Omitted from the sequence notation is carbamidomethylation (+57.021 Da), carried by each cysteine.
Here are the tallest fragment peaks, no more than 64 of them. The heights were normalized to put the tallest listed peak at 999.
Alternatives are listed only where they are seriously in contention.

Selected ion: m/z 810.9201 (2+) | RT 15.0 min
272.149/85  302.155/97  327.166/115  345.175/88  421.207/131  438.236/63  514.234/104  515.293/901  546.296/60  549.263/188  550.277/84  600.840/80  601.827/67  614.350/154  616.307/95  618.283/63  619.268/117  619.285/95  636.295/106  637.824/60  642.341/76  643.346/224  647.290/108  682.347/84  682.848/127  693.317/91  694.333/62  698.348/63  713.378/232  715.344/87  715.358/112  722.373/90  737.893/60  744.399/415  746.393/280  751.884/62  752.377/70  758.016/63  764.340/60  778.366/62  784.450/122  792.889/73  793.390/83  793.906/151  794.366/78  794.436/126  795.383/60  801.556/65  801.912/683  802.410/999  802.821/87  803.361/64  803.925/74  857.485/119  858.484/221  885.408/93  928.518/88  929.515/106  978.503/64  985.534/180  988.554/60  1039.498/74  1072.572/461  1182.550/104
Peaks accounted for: 802.410 parent-NH3(2+), 515.293 y5, 801.912 parent-H2O(2+), 1072.572 y11, 744.399 y7, 746.393 y14(2+), 643.346 y6, 549.263 b4, 985.534 y10, 421.207 b3, 682.848 y13(2+)+i, 857.485 y8, 619.268 b5-NH3, 327.166 internal TQP, 715.358 b14-NH3(2+), 636.295 b5, 693.317 b6, 928.518 y9, 682.347 y13(2+), 978.503 b9, 618.283 b5-H2O, 637.824 b12(2+), 737.893 y14-NH3(2+)
Ranked matches: {"EKYQSGALTQPAATR": "99%"}
Mods: none
Molecular formula: C69H113N21O24
Monoisotopic mass: 1619.8267 Da
Error: -0.7 ppm
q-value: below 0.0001
Neutral mass: 1619.826 Da

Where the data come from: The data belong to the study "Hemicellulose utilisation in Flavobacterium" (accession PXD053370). Sample organism: Flavobacterium sp. F52. Recorded for this sample: strain: DSM2064 (UW101); material: whole cells; medium: minimal A medium with xyloglucan. Cleavage enzyme: trypsin. Instrument for these spectra: Orbitrap Fusion.